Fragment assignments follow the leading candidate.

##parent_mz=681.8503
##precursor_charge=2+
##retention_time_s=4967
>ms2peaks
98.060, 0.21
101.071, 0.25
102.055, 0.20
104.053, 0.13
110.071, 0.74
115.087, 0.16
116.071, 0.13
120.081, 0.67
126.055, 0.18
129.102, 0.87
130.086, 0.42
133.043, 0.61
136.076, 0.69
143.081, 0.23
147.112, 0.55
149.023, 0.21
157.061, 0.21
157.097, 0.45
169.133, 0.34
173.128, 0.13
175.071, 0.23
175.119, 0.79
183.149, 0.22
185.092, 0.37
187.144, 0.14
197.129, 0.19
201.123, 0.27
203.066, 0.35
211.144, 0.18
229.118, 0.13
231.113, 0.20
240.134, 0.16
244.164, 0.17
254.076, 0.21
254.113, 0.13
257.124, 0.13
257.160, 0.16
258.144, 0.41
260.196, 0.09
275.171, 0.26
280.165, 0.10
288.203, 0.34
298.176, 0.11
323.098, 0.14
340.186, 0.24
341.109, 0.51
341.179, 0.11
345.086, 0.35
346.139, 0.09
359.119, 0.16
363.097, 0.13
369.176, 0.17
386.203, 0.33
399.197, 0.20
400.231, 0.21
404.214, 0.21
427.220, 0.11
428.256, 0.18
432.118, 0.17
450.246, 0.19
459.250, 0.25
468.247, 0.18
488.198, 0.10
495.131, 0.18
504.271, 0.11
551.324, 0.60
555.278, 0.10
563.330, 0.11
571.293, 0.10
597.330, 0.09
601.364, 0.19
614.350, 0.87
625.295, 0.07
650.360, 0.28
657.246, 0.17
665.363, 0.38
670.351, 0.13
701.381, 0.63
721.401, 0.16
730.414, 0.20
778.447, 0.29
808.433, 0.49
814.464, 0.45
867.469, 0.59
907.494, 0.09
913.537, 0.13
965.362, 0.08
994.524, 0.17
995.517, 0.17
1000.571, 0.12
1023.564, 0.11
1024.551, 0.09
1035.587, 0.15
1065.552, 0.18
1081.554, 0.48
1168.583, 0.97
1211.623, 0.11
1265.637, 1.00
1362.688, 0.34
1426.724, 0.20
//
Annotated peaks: 102.055 [imm E], 120.081 [imm F], 175.119 [y1], 369.176 [b4], 665.363 [y5], 778.447 [y6], 907.494 [y7], 994.524 [y8], 1081.554 [y9], 1168.583 [y10], 1265.637 [y11], 1362.688 [parent]
Candidate peptides:
#1 PPSSSEIFLETR (prob. 99%)
Modifications: none; Mass error: +2.5 ppm; Share of listed intensity explained: 20%; Cleavages seen: 8 of 11; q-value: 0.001; Source protein: Rab GTPase domain-containing protein (A0A3Q0KDD7); Position in protein: 176-187; Species: Schistosoma mansoni

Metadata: The analysed material came from Schistosoma mansoni. The sample: material: male head; time: adult, 45 days after mouse infection; sex: male. Enzymatic digestion was performed using trypsin.